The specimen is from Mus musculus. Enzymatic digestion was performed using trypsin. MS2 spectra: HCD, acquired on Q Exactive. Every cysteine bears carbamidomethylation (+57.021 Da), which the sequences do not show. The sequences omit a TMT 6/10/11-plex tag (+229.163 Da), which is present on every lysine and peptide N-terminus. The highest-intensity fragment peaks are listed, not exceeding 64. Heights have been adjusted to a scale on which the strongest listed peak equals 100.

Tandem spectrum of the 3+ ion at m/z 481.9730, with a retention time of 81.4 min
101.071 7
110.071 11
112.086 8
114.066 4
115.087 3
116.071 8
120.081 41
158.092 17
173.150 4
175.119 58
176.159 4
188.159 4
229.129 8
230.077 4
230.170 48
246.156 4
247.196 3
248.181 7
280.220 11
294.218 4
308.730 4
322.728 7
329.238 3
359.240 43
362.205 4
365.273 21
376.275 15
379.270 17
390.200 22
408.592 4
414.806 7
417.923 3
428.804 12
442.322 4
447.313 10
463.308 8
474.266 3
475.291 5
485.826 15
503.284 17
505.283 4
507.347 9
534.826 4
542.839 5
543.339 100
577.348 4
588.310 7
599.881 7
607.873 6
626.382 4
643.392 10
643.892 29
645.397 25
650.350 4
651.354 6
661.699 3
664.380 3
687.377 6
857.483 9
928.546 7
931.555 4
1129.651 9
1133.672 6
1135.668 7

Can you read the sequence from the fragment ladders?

With m/z 481.9730 and charge 3+, the precursor has a neutral mass of 1442.897 Da.

y series (read from the C-terminus; start 19.018, water plus a proton):
y1 175.119: +156.101 = R
y2 246.156: +71.037 = A
y3 359.240: +113.084 = L/I
y4 474.266: +115.026 = D
y5 588.310: +114.044 = N
y6 687.377: +99.067 = V
y8 857.483: +170.106 = a gap that could be A + V, or G + L/I
Subtracting the last y ion from MH+: 586.42 = K(+229.16) with the terminal +229.16

From these steps alone: K{170.106}VNDLAR. Each L may be isoleucine.

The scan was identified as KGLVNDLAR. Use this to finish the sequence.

- GL: calculated 170.106, observed 170.106
Its calculated mass is 1442.897 Da, and the precursor gives 1442.897.

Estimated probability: 99%
Marked peaks: immonium R-NH3 = 112.09; y1-NH3 = 158.09; y1 = 175.12; y2-NH3 = 229.13; ND internal = 230.08; tag ion = 230.17; y2 = 246.16; b1^2 = 294.22; b2^2 = 322.73; y3 = 359.24; b3^2 = 379.27; b4^2 = 428.80; y4 = 474.27; b5^2 = 485.83; b6-NH3^2 = 534.83; b6^2 = 543.34; y5 = 588.31; b7^2 = 599.88; y6 = 687.38; y8 = 857.48